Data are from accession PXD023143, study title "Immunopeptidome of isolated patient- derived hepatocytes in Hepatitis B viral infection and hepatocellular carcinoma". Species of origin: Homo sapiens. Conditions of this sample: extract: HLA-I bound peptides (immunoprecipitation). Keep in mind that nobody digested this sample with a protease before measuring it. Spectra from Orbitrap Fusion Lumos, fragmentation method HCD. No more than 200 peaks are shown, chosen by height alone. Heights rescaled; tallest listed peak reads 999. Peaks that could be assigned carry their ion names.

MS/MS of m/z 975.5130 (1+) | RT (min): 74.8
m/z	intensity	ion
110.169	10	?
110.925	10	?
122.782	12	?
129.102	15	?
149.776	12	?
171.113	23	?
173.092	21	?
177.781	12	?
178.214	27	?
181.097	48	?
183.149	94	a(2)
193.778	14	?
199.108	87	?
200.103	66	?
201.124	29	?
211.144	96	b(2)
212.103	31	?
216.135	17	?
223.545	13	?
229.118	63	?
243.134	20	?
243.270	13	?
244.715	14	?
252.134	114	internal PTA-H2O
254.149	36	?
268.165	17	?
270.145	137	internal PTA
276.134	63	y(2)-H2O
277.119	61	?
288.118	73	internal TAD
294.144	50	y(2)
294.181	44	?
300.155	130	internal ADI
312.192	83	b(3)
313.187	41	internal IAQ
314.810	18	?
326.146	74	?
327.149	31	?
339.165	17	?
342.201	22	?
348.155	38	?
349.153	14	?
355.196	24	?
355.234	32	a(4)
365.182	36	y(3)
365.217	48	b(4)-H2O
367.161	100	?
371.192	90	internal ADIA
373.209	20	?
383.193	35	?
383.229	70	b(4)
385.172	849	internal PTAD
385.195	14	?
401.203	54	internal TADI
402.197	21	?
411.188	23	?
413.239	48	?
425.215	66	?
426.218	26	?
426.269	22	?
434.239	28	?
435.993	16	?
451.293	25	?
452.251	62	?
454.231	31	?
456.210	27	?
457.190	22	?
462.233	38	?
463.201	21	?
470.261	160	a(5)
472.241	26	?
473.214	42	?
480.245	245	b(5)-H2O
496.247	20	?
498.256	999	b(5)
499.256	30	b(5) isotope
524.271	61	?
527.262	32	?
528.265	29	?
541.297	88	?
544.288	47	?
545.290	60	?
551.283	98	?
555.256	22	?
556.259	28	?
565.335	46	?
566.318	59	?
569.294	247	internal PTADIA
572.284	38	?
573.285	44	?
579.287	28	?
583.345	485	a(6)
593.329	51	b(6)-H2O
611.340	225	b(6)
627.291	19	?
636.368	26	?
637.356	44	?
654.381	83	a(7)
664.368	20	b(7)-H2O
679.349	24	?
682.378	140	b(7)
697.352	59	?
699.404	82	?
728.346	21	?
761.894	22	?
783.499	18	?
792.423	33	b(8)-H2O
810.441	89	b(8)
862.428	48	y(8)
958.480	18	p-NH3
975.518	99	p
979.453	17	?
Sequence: LPTADIAQF
Estimated confidence: very strong
Modifications: none
Molecular formula: C45H70N10O14
Precursor mass error: -1.6 ppm
Intensity explained: 65%
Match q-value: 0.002
Order not fixed by the main ion series: none